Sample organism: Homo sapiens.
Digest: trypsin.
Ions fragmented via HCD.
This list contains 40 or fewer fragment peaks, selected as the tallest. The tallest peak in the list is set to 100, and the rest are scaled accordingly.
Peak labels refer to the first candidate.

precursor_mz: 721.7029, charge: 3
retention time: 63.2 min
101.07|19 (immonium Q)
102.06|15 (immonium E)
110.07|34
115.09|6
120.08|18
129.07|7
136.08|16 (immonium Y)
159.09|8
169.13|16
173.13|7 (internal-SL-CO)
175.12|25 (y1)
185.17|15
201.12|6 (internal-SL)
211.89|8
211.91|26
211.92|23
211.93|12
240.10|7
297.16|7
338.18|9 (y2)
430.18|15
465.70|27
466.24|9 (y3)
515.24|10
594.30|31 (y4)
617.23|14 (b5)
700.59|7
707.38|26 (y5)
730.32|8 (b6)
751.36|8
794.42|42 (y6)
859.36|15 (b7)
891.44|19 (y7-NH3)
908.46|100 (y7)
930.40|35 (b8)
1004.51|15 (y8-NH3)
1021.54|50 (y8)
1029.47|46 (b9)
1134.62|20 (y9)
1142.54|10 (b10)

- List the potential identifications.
  AC[+57.0215]QEQIEAVLLNSLQQYR (99%)

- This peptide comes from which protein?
  G1/S-specific cyclin-D2 (CCND2, P30279), residues 245 to 262.

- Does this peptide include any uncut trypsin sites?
  No missed cleavages.